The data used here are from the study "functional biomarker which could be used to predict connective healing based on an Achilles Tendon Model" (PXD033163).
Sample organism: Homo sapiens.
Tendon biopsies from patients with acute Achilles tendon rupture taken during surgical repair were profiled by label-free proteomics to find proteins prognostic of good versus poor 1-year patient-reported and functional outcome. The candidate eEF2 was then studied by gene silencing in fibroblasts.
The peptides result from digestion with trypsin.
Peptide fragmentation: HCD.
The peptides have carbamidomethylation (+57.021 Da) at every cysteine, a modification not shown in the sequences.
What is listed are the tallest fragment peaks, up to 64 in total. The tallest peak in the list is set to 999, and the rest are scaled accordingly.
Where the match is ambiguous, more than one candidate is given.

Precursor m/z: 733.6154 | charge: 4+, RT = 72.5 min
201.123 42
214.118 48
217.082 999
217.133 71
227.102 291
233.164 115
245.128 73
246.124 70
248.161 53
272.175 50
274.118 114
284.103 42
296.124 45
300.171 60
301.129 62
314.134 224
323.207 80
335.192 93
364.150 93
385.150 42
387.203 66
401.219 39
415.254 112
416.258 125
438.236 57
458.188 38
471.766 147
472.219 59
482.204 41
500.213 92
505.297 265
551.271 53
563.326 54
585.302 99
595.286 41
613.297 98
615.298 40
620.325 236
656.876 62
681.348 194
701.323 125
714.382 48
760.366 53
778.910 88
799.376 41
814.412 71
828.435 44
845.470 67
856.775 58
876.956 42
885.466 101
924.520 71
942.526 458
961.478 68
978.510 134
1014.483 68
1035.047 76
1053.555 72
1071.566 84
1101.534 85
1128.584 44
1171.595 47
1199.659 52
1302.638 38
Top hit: SEFPESWLWNVEDLKEPPKN[Deamidated]GISTK (prob. 99%)
Chemical formula: C134H199N31O43
Monoisotopic mass: 2930.4338 Da
Matched intensity: 74%
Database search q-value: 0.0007
Source protein: Complement C3 (C3, P01024)
Residues the ladder does not order: S1-E2, P4-E5, S6-W7, N10-V11, E12-D13, P18-K19, G21-I22, T24-K25
Peak labels: 201.12 (int(IS)) | 214.12 (int(NV)) | 217.08 (b2) | 217.13 (int(FP-CO)) | 227.10 (int(PE)) | 245.13 (int(FP)) | 246.12 (int(SW-CO)) | 248.16 (y2) | 272.18 (int(WL-CO)) | 274.12 (int(SW)) | 296.12 (int(PES-H2O)) | 300.17 (int(WL)) | 301.13 (int(WN)) | 314.13 (int(PES)) | 323.21 (int(PPK)) | 335.19 (y3) | 364.15 (b3) | 387.20 (int(SWL)) | 438.24 (int(PPKN[Deamidated])) | 458.19 (int(NVED)) | 471.77 (y9++) | 500.21 (int(PESW)) | 505.30 (y5) | 613.30 (int(PESWL)) | 620.33 (y6) | 656.88 (y12++) | 778.91 (y14++) | 799.38 (int(PESWLW)) | 845.47 (y8) | 856.78 (y22+++) | 876.96 (y16-NH3++) | 885.47 (y16++) | 924.52 (y9-H2O) | 942.53 (y9) | 978.51 (y17++) | 1035.05 (y18++) | 1053.56 (y10-H2O) | 1071.57 (y10) | 1171.60 (y20++) | 1199.66 (y11)